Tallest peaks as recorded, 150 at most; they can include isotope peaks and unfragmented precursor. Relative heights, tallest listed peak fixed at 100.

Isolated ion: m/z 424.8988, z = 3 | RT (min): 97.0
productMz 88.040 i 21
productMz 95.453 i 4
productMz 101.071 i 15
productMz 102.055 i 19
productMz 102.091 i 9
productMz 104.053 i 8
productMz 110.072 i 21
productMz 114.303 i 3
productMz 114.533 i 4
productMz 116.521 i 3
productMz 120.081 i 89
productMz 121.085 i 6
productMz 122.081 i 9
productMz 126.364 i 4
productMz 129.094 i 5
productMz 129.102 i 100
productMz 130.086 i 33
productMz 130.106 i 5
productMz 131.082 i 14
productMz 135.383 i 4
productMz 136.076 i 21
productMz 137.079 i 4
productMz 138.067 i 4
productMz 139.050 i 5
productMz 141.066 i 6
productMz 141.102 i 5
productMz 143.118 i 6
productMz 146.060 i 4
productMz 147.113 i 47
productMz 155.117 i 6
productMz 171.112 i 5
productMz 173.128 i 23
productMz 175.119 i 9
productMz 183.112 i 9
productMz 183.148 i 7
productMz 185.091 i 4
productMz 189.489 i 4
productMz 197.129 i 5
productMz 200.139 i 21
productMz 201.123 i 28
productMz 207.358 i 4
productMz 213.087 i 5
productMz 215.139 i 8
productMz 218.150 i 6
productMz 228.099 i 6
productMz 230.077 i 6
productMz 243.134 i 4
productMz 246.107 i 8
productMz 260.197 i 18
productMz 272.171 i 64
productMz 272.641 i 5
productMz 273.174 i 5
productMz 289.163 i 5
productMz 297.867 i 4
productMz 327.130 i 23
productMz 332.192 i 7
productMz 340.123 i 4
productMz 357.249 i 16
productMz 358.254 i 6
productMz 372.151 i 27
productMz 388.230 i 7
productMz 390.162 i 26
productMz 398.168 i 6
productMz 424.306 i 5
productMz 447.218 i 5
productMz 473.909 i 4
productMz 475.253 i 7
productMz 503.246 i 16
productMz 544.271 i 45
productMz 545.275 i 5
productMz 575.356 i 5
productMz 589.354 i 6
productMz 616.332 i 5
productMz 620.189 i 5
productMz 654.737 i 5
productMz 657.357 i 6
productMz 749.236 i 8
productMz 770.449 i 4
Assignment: (cam)-TSSGIIIPDNAK
Confidence in the match: 75%
Close rivals: anything else (25%)
Observed mass: 1271.675 Da
Fragment assignments: Imm-D at 88.040, y1-H2O at 129.102, y1-NH3 at 130.086, y1-H2O+i at 130.106, a1 at 131.082, y1 at 147.113, y2-H2O at 200.139, y2-NH3 at 201.123, y2 at 218.150, b2-H2O at 228.099, b2 at 246.107, y5^2 at 272.641, int PDN at 327.130, y3 at 332.192, b4-H2O at 372.151, b4 at 390.162, int PDNA at 398.168, y4 at 447.218, a5 at 475.253, b5 at 503.246, y5 at 544.271, y5+i at 545.275, b6 at 616.332, y6 at 657.357, y7 at 770.449

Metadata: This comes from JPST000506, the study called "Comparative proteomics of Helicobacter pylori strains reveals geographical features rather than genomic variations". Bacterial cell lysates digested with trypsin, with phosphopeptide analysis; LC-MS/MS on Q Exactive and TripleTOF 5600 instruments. The sample: organism: Helicobacter pylori. For digestion, trypsin was used.